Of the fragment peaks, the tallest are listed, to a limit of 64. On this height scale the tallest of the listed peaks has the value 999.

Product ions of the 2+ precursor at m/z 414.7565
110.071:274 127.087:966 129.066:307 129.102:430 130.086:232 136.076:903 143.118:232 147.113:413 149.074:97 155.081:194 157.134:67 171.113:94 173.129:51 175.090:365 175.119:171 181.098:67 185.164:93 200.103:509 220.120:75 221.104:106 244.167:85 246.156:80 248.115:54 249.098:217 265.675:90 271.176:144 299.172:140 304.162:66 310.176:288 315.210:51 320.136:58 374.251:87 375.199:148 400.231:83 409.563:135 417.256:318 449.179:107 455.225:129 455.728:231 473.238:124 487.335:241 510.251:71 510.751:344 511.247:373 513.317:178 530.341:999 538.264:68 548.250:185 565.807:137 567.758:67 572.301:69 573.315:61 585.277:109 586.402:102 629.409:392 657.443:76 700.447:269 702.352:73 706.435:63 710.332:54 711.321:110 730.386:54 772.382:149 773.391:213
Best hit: GAAVIK(+43.01)AR - 0.90
Calculated mass: 827.4977 Da
Precursor error: +0.9 ppm
Share of listed intensity explained: 29%
Species: Homo sapiens
Order taken from the database: G1-A2
Fragment ions: b(2) (129.066) | y(1) (175.119) | b(3) (200.103) | y(2) (246.156) | y(4) 2+ (265.675) | a(4) (271.176) | b(4) (299.172) | y(5) 2+ (315.210) | y(3)-NH3 (400.231) | y(3) (417.256) | y(4)-NH3 (513.317) | y(4) (530.341) | y(5) (629.409) | y(6) (700.447)

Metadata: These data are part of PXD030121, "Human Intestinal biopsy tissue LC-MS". Species: Homo sapiens. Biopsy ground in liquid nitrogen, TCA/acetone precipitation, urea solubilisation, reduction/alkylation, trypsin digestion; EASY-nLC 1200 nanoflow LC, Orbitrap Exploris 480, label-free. Sample details: material: colon biopsy tissue; clinical group: severe ulcerative colitis; treatment: none (no infliximab history). The digesting enzyme was trypsin. Run on Orbitrap Exploris 480, fragmented with HCD.